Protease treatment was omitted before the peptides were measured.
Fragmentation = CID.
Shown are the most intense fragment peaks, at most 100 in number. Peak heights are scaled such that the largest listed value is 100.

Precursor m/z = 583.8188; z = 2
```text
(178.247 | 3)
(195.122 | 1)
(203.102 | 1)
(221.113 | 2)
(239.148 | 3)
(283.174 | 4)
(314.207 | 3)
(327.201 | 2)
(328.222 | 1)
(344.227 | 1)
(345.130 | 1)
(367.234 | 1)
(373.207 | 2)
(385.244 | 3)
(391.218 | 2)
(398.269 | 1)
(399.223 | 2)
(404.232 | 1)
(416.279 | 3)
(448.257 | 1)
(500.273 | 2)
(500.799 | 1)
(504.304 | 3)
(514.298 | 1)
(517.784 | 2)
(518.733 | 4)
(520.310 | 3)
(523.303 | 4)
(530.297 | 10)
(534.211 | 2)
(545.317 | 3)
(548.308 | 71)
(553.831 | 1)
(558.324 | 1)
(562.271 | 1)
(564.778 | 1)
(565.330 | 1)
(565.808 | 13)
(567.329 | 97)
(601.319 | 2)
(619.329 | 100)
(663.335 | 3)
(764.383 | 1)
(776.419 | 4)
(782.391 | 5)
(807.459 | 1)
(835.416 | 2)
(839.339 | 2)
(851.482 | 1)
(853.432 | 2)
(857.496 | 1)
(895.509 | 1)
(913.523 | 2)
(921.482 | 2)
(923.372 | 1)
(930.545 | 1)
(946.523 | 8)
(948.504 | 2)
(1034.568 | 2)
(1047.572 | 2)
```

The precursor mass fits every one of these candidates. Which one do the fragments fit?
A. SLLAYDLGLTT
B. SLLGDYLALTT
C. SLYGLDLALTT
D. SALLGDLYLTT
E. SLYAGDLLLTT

A, peptide SLLAYDLGLTT. For the b and y ions, the match counts are 13 for A, 5 for B, 3 for C, 5 for D and 3 for E.

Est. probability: 0.99
Marked peaks: {"221.113": "y2", "391.218": "y4", "504.304": "y5", "619.329": "y6", "782.391": "y7", "853.432": "y8", "314.207": "b3", "385.244": "b4", "548.308": "b5", "663.335": "b6", "776.419": "b7", "946.523": "b9", "1047.572": "b10", "203.102": "y2-H2O", "373.207": "y4-H2O", "601.319": "y6-H2O", "764.383": "y7-H2O", "835.416": "y8-H2O", "948.504": "y9-H2O", "367.234": "b4-H2O", "530.297": "b5-H2O", "520.310": "a5", "399.223": "DLGL internal"}